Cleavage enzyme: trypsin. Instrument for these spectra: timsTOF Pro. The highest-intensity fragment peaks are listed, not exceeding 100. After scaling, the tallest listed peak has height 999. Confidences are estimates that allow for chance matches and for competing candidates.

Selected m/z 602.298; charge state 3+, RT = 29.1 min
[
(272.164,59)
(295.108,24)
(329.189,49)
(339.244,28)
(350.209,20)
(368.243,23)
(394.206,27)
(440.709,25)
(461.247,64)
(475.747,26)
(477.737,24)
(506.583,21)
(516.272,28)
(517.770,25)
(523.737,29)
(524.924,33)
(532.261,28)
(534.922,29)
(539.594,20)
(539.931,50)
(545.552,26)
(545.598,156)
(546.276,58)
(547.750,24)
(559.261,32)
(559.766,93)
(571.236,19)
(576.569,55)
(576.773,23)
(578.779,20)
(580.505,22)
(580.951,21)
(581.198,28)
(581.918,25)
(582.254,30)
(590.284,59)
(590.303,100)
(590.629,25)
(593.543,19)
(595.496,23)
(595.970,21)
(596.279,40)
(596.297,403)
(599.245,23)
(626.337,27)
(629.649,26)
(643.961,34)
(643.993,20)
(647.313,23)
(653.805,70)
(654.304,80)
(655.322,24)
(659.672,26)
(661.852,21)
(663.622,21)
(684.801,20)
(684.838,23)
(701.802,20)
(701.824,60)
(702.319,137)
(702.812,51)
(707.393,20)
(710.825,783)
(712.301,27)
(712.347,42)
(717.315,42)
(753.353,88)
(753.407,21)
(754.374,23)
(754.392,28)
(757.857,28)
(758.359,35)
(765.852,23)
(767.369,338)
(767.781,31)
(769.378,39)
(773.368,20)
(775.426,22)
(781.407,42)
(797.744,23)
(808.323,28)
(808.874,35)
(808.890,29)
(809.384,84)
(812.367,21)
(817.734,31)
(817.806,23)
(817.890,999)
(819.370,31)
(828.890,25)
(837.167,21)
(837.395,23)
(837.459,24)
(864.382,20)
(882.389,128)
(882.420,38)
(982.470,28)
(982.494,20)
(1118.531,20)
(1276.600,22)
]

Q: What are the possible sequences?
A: GITINTSHVEYQ[Deamidated]TANR, confident

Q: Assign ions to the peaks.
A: 272.164 -> b3 | 461.247 -> y4 | 517.770 -> b10-H2O^2+ | 545.598 -> y14^3+ | 559.766 -> y9^2+ | 590.284 -> y5 | 596.297 -> precursor-H2O^3+ | 653.805 -> y11^2+ | 654.304 -> y11^2+ isotope | 701.824 -> y12-H2O^2+ | 702.319 -> y12-NH3^2+ | 710.825 -> y12^2+ | 753.353 -> y6 | 758.359 -> y13-H2O^2+ | 767.369 -> y13^2+ | 808.890 -> y14-H2O^2+ | 809.384 -> y14-NH3^2+ | 817.890 -> y14^2+ | 864.382 -> y7-H2O | 882.389 -> y7 | 1118.531 -> y9